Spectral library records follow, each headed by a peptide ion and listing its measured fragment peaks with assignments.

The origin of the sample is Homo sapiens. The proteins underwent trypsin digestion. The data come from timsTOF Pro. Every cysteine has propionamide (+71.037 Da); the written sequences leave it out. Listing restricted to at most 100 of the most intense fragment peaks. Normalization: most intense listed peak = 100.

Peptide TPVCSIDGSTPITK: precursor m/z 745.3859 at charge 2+
248.162 3 y2
280.166 4 b3-H2O
298.178 6 b3
312.196 2
316.161 1
400.205 1
400.223 1
440.287 2 y4-H2O
444.231 4 a4
454.233 2
458.298 19 y4
466.754 2
472.224 6 b4
472.281 1
490.194 1 int CSID
507.732 3
527.274 1
529.263 1
542.244 2
543.254 1
544.312 1
553.277 1
559.257 3 b5
581.274 1
590.761 1
627.339 1
644.342 3 a6
646.323 1 y12 2+
654.329 2 b6-H2O
672.346 3 b6
685.393 1 y7-H2O
686.353 1 y13-NH3 2+
703.400 11 y7
710.779 1
723.371 1
737.833 1
738.363 1
747.397 1
769.351 1 b7-H2O
787.363 9 b7
792.333 1
818.427 15 y8
827.399 1
845.383 1
875.422 3
913.403 4 b9-H2O
931.418 2 b9
931.505 9 y9
935.504 1
947.488 1
996.452 3
999.492 1
1000.537 2 y10-H2O
1004.464 1
1014.460 6 b10-H2O
1018.537 20 y10
1032.469 4 b10
1089.589 1
1174.568 1 y11-H2O
1192.586 29 y11
1242.610 3 b12
1291.657 2 y12
1292.660 2 y12 isotope
1344.653 2
1388.716 25 y13
1454.730 1
1471.748 10
1488.522 2
1488.639 3
1489.757 100 precursor
ID confidence: 99%

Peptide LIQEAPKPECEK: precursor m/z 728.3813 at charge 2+
199.182 2 a2
246.091 2
258.111 3
272.108 2
272.116 2
308.108 3
326.119 8
329.149 5
343.144 28
353.201 2
354.168 2
355.236 3 b3
364.210 1
386.187 6
397.152 2
398.170 1
403.147 1
406.252 2
413.167 2
413.703 2
414.184 24
415.175 3
415.210 2
442.233 4 int IQEA
450.203 4 y3
462.205 4
484.277 2 b4
485.283 3
493.897 3
510.714 2
511.232 2
513.228 2
522.274 2
526.247 3
526.585 4
528.745 2
533.738 2
555.310 5 b5
558.593 4
561.275 6
570.269 2
570.761 2
585.607 3
590.948 15
591.289 10
591.625 2
598.289 2
606.293 2 y10-H2O 2+
606.779 2 y10-NH3 2+
606.797 2 y10-H2O 2+ isotope
607.286 3 y10-NH3 2+ isotope
621.314 2
630.283 2
632.316 3
636.296 2
637.296 2
645.341 2
645.828 1
654.295 2
665.278 2
670.995 3
676.298 11 y5
677.301 12
689.328 8
718.886 2
723.326 2
730.357 4
751.338 2
755.348 5
771.352 2
779.857 2
785.402 4
789.395 3
805.374 2
816.374 2
819.422 2
826.389 10
831.396 2
842.416 3
877.924 3
885.946 3
891.424 2
901.445 20 y7
940.438 2
945.447 3
956.394 2
972.485 8 y8
974.471 2
1016.536 2
1044.506 2
1083.518 8 y9-H2O
1101.518 6 y9
1201.548 2
1212.553 5 y10-NH3
1229.584 24 y10
1244.557 2
1311.577 2
1342.674 14 y11
1455.751 100 precursor
1457.640 6
ID confidence: 99%

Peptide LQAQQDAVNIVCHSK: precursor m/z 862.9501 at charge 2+
207.092 2
242.148 6 b2
313.190 2 b3
315.196 2
328.157 7
328.165 10 int QAQ
330.215 3
369.183 2
371.207 3 y3
372.204 2
386.170 2
413.275 2
424.218 6 b4-NH3
425.186 2
426.168 2
428.212 3
441.246 12 b4
443.193 3
444.185 3
448.231 2
456.227 2
458.276 4
466.195 2
468.211 3
479.216 4
514.229 4
527.242 6 y4-H2O
543.262 2
545.251 35 y4
551.289 8 b5-H2O
553.232 2
569.310 2 b5
613.284 4
615.310 3
617.324 2
625.252 3
626.316 3 y5-H2O
632.254 3
634.307 2 y11-NH3 2+
638.317 3
642.823 3 y11 2+
644.317 29 y5
644.337 5
645.289 2
667.304 6 b6-NH3
684.337 7 b6
698.333 2 y12-NH3 2+
698.357 5
723.331 2
725.337 2
727.340 3
733.860 6 y13-NH3 2+
737.345 3 b7-H2O
742.374 19 y13 2+
742.872 22 y13 2+ isotope
743.360 5
748.368 2
752.333 3
755.368 3 b7
757.406 6 y6
791.894 2
797.883 3 y14-NH3 2+
798.897 5
803.887 2
806.400 5 y14 2+
812.372 2
827.455 3
837.419 4 b8-NH3
840.427 5
852.947 2
853.956 4
855.416 3
856.431 4
865.427 4
871.445 34 y7
871.483 3
896.486 2
950.470 3 b9-H2O
970.511 14 y8
1041.547 21 y9
1043.579 2
1047.534 2
1156.577 31 y10
1159.589 3
1181.650 3
1266.632 4 y11-H2O
1275.683 3
1284.629 5 y11
1285.643 12
1287.639 2
1396.676 9
1412.696 6 y12
1412.705 6
1466.698 12 y13-NH3
1484.729 10
1491.739 2 b13
1577.740 10
1689.847 15
1707.857 18
1724.876 100 precursor
ID confidence: 99%

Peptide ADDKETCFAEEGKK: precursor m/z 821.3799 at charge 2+
430.195 1 b4
461.271 2 y4
559.232 2 b5
590.317 2 y5
660.285 3 b6
662.356 1
670.832 2 y11 2+
671.323 1
671.832 3
757.334 1
768.865 1
808.421 4 y7
983.463 2
1083.513 6 y9
1181.463 2
1212.562 3 y10
1455.685 13 y12
1561.731 1
1570.718 2 y13
1623.739 7
1641.741 100 precursor
ID confidence: 99%

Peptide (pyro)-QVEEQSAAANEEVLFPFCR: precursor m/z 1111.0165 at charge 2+
241.088 29
340.155 3 b3
358.164 20
377.117 25
448.151 19
469.200 34 b4
551.241 14
572.230 23
583.236 11
593.283 90 y4
593.304 31
594.287 100
596.264 8
597.255 9 b5
640.303 11
649.256 15
656.336 13
657.267 12
665.250 7
666.272 17 b6-H2O
668.266 27
684.281 14 b6
705.237 9
738.827 33
740.353 34 y5
742.351 19
826.363 63 b8
853.429 14 y6
876.921 18 y15 2+
897.413 17
897.762 14
898.403 14
900.425 8
948.472 13
952.512 33 y7
977.976 9
1063.462 9
1082.529 18
1107.579 9
1123.482 21
1141.456 9
1142.535 15
1222.172 13
1254.480 17
1275.041 17
1318.175 11
1324.630 24 y10
1371.616 15
1375.152 17
1378.658 6 y11-NH3
1395.653 24 y11
1397.668 11
1434.644 11
1467.715 3
1625.744 10
ID confidence: 99%

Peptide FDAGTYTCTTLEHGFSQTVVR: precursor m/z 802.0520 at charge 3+
173.090 2
230.121 2
235.110 4 a2
263.104 16 b2
263.113 5
272.090 2
289.141 2
327.131 5
334.141 6 b3
340.169 2
347.177 3
375.161 3
391.162 3 b4
404.167 2
414.724 2
421.177 3
446.203 4
456.194 2
464.209 4
474.196 4 b5-H2O
475.236 3
481.231 2
490.193 2
492.216 5
497.202 3
507.796 3
515.781 6 y9 2+
580.805 2
592.243 3
602.362 4 y5
608.350 2
632.661 3
636.840 5 y11 2+
637.266 10 b6-H2O
649.712 2
655.273 6 b6
667.003 2
671.994 5
676.352 2
683.323 2
684.999 5
689.393 10 y6
691.818 2
692.009 2
700.341 2
702.298 3
716.378 3
731.942 3
739.303 2
739.326 3
739.840 2
749.706 2
756.297 2
756.695 2
757.331 4
768.399 2
792.912 2
797.735 2
798.407 3
803.668 4
804.092 3
816.408 4
824.908 18 y14 2+
826.419 6
831.409 2
836.463 3 y7
840.398 3
870.750 2
876.948 3
879.926 2
893.484 17 y8
922.407 2
956.457 2
1002.512 2
1004.488 3
1030.539 17 y9
1063.513 3
1070.061 3
1121.454 2
1122.044 2
1159.583 7 y10
1374.731 6
1474.767 15 y13
1749.859 58 y15
1912.920 82 y16
1995.938 5
1995.964 11 y17-H2O
2013.973 40 y17
2050.973 10
2070.988 73 y18
2122.005 4
2123.021 19
2142.032 100 y19
2239.043 3 y20-H2O
2257.056 39 y20
2369.133 9
2386.127 24
2401.159 4
2401.197 6
2404.133 35 precursor
ID confidence: 99%